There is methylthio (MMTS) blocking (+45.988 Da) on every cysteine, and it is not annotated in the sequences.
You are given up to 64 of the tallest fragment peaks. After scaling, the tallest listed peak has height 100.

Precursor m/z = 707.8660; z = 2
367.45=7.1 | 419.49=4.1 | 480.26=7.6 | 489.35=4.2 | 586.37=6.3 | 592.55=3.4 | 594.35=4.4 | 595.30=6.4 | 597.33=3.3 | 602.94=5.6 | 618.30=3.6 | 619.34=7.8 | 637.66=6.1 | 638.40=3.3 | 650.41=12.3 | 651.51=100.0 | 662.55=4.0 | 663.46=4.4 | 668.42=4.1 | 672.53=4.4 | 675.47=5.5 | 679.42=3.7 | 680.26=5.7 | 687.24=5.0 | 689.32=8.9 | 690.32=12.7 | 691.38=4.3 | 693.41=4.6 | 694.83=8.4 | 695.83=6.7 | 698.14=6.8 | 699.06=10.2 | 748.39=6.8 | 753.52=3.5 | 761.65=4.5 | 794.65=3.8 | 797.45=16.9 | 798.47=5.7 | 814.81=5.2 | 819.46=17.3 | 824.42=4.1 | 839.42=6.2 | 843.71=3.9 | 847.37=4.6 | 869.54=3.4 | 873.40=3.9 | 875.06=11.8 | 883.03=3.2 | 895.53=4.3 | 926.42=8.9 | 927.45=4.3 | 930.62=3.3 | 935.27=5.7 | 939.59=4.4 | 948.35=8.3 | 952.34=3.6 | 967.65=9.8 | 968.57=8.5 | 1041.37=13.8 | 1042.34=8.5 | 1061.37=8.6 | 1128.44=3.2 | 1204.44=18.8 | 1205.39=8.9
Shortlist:
- LPYDEFGLLYGK - 0.99
PTMs: none | Precursor mass error: -0.4 ppm | Share of listed intensity explained: 44% | Source protein: Scavenger receptor class B member 1 (BEMITA_LOCUS10707, A0A9P0CFN0) | Observed mass: 1413.717 Da
Fragment annotation:
y4: 480.26
y6: 650.41
y7: 797.45
y8: 926.42
y9: 1041.37
y10: 1204.44
y11(2+): 651.51
b4: 489.35
b5: 618.30
prec-H2O(2+): 699.06
y7+i: 798.47
y8+i: 927.45
y9+i: 1042.34
y10+i: 1205.39

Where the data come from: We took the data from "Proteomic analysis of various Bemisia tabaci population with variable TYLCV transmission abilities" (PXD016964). Origin (species): Bemisia tabaci. Recorded for this sample: material: whole adult insects; medium: cotton seedlings. Protein digestion was performed with trypsin. Acquisition was done on LTQ Orbitrap Velos. Fragments were measured at unit resolution, so match them within 0.5 m/z.